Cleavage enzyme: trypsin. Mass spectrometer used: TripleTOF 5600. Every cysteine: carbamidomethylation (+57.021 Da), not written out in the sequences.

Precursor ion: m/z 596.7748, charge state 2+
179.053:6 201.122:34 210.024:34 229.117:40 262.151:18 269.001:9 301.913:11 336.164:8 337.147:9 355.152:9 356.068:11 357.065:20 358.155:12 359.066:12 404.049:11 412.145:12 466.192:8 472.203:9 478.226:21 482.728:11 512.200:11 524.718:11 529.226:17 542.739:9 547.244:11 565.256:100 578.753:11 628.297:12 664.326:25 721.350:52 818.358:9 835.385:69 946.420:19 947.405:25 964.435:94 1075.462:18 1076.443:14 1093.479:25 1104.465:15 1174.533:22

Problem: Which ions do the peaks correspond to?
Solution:
  262.151 y2
  478.226 y4
  565.256 y5
  664.326 y6
  721.350 y7
  835.385 y8
  964.435 y9
  482.728 y9(2+)
  1093.479 y10
  547.244 y10(2+)
  229.117 b2
  358.155 b3
  472.203 b4
  529.226 b5
  628.297 b6
  818.358 y8-NH3
  946.420 y9-H2O
  947.405 y9-NH3
  1075.462 y10-H2O
  1076.443 y10-NH3
  512.200 b5-NH3
  201.122 a2

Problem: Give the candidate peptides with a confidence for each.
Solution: VEENGVSSESR - confident

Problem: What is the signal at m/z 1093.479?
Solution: The ion y10 gives the peak at m/z 1093.479; it corresponds to the last 10 residues (EENGVSSESR), charge 1+.